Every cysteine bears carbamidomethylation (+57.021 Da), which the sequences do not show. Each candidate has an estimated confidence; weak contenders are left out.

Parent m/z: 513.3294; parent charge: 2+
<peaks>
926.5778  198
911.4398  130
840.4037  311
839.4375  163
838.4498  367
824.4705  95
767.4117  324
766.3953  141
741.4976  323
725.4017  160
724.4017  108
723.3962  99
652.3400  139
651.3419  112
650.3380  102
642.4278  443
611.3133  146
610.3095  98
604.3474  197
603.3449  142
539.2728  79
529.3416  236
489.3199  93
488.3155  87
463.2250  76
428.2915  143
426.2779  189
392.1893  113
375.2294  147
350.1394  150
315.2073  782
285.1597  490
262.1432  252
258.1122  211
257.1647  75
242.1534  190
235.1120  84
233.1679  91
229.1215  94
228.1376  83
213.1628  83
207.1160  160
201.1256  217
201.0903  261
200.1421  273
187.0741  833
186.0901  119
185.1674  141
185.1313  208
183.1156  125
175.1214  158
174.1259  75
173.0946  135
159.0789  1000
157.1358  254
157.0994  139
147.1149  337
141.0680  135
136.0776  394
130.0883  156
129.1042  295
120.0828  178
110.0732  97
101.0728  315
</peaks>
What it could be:
1. VGQVLTLPAK (99%)
Monoisotopic mass: 1024.6281 Da; Precursor mass error: +15.7 ppm; Matched intensity: 34%; Bonds covered: 8 of 9; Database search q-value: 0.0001; Observed mass: 1024.644 Da; Residues the ladder does not order: P8-A9
Fragment matches: y1 at 147.1149; y3 at 315.2073; y4 at 428.2915; y5 at 529.3416; y6 at 642.4278; y7 at 741.4976; y9 at 926.5778; b2 at 157.0994; b3 at 285.1597; y1-NH3 at 130.0883; y2-H2O at 200.1421; y2-NH3 at 201.1256; y8-H2O++ at 426.2779; a2 at 129.1042; a3 at 257.1647; Q immonium at 101.0728
Likely interfering peptide: DAAYDIIDK, charge 2, m/z 512.26; its peaks: b2 at 187.0741; b3 at 258.1122; y2 at 262.1432; y3 at 375.2294; y4 at 488.3155; y5 at 603.3449

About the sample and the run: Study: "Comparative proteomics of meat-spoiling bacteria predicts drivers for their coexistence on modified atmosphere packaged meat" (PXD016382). Sample details: material: bacterial cells; medium: meat simulation medium; time: exponential growth phase. Digestion protease: trypsin. Acquisition details: instrument Q Exactive HF-X, fragmentation HCD.